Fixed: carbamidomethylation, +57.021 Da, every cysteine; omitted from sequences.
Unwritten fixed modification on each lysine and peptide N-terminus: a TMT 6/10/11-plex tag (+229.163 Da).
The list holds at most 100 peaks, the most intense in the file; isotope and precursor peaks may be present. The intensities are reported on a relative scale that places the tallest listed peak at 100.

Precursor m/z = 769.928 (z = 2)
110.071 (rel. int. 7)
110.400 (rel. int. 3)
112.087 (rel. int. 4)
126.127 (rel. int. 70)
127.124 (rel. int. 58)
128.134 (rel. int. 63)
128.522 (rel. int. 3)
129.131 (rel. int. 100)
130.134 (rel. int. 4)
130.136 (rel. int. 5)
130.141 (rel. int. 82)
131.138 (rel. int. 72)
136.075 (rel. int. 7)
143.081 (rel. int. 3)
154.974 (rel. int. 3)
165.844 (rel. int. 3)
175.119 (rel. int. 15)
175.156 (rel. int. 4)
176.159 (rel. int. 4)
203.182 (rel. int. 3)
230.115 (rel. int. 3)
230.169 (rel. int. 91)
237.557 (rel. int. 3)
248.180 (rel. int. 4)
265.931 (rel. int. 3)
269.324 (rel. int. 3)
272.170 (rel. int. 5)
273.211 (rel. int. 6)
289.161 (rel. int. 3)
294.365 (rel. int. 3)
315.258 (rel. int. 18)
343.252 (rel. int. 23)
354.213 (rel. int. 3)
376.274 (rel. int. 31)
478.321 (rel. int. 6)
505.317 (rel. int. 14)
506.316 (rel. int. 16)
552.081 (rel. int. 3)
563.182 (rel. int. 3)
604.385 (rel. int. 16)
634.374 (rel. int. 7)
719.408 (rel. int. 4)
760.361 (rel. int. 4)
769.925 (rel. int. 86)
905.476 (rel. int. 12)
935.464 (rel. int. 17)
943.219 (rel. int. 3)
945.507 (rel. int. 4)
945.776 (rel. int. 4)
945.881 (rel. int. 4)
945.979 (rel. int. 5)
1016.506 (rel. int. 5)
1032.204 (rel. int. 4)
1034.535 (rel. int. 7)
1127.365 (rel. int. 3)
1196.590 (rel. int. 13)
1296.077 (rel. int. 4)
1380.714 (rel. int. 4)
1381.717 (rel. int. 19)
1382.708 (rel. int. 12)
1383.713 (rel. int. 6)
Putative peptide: LYQGEDVEK (confident, 99%)
Elemental formula: C63[13C]8H113N13[15N]2O22; Explained intensity: 82%; Cleavages seen: 7 of 8; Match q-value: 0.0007; Source protein: MIR domain-containing protein (CHLRE_16g665450v5, A0A2K3CTW4); Protein positions: 2642-2650; Protein's organism: Chlamydomonas reinhardtii; Precursor neutral mass: 1537.841 Da; Stretches of unproven order: G4-E5
Peak annotations:
mz,ion
129.13,tag reporter
230.17,tag ion
769.93,parent 2+
130.14,tag reporter
131.14,tag reporter
126.13,tag reporter
128.13,tag reporter
127.12,tag reporter
376.27,y1
343.25,b1
315.26,a1
935.46,b6
604.39,y3
506.32,b2
505.32,y2
1196.59,y8
905.48,y6
136.08,immonium Y
634.37,b3
1034.54,b7
478.32,a2
130.14,tag reporter
719.41,y4
130.13,tag reporter

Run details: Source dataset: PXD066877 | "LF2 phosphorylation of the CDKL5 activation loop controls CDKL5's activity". Species sampled: Chlamydomonas reinhardtii. Sample details: method: TMT 6-plex, Q Exactive Plus. Proteins were subjected to digestion with trypsin. Fragmentation: HCD.